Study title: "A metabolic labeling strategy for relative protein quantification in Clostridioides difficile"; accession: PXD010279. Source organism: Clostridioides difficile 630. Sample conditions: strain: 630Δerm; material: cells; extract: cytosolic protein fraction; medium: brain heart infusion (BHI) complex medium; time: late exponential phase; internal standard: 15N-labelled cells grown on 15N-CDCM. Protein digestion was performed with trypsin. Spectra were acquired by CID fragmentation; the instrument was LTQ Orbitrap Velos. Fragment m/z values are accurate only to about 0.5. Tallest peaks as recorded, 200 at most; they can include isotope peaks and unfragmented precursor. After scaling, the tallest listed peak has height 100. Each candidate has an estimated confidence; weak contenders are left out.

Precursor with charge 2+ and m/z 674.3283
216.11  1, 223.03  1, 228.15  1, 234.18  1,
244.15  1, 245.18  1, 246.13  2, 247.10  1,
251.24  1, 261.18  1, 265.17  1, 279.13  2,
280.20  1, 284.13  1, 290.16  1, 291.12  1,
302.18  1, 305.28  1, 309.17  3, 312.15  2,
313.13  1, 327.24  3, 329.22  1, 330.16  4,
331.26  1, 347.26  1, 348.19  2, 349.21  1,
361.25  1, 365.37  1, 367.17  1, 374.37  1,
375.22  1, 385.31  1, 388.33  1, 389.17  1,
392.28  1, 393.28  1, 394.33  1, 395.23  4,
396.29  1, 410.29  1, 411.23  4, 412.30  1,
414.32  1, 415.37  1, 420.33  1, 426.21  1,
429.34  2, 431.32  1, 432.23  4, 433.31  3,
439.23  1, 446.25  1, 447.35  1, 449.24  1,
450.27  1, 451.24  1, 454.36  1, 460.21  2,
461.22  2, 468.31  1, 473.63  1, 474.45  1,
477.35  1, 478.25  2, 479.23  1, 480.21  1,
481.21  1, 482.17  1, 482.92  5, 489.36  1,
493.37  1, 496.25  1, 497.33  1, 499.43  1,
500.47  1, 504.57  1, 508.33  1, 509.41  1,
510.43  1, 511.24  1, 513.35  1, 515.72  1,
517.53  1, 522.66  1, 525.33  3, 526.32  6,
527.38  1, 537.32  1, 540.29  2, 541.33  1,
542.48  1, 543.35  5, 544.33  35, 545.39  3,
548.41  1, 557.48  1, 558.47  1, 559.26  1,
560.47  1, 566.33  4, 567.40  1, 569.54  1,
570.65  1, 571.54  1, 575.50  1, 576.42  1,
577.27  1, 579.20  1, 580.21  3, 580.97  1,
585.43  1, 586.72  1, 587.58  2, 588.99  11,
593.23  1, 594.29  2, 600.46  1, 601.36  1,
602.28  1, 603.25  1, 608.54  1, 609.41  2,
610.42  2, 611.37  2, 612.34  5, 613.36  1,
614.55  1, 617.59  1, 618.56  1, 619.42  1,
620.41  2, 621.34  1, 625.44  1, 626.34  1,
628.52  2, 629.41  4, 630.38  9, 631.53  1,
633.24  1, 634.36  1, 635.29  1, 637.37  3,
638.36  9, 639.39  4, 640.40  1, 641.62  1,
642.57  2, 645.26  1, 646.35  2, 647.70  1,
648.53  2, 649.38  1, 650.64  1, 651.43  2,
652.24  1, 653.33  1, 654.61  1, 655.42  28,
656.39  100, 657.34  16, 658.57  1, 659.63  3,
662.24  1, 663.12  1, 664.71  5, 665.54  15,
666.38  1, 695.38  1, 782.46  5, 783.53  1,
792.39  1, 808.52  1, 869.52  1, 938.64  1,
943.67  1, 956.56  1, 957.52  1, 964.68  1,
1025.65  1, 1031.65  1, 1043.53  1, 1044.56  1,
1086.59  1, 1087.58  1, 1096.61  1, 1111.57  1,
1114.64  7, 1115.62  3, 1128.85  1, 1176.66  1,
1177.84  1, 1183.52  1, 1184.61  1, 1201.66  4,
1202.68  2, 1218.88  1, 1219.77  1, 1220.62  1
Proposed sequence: GNPDRIESSSASK - almost certain, 99%
Modified residues: none | Error: -0.4 ppm | Bond coverage: 5 of 12 | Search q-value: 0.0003 | Organism: Clostridioides difficile | Order not shown by the fragments: G1-N2, P3-D4, R5-E7, S8-A11
Ions assigned: 566.33 = y6 | 482.92 = y9++ | 588.99 = y11++ | 782.46 = b7 | 1114.64 = b11 | 1201.66 = b12 | 461.22 = y5-H2O | 665.54 = prec-H2O++ | 567.40 = y6 iso1 | 783.53 = b7 iso1 | 1115.62 = b11 iso1 | 1202.68 = b12 iso1